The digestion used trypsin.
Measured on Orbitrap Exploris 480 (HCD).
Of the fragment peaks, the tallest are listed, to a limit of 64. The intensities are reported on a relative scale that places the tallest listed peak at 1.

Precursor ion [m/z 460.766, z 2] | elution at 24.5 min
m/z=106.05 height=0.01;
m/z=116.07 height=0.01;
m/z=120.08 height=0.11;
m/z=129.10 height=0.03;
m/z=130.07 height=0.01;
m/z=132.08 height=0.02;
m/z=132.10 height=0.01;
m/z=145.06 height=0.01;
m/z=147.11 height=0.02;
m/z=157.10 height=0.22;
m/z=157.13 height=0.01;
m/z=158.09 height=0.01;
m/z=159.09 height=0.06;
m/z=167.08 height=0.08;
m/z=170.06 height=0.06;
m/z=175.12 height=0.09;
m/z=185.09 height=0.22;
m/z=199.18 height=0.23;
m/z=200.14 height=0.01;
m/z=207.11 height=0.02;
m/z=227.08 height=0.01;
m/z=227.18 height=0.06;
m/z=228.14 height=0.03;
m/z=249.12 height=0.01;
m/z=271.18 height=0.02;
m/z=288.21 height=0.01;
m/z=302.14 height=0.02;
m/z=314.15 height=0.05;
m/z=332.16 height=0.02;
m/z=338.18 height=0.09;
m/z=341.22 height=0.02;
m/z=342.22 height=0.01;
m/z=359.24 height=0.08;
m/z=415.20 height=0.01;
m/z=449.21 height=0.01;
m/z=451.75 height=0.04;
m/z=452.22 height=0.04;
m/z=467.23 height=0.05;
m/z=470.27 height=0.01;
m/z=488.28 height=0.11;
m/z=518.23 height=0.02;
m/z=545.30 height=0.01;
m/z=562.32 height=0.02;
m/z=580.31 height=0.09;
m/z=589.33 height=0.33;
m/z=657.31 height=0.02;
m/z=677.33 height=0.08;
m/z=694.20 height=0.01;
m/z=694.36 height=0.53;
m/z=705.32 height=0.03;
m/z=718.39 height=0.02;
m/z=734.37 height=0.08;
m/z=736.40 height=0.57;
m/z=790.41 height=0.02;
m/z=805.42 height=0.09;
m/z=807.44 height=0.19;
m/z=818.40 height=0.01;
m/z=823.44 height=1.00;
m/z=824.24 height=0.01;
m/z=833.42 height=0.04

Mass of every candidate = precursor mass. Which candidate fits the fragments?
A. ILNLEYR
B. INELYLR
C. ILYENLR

A; ILNLEYR.

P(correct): 0.99
Fragment ions:
- y1-NH3, 158.09
- y1, 175.12
- a2, 199.18
- b2, 227.18
- y2, 338.18
- b3, 341.22
- y3, 467.23
- y4, 580.31
- y5-NH3, 677.33
- y5, 694.36
- y6-NH3, 790.41
- y6, 807.44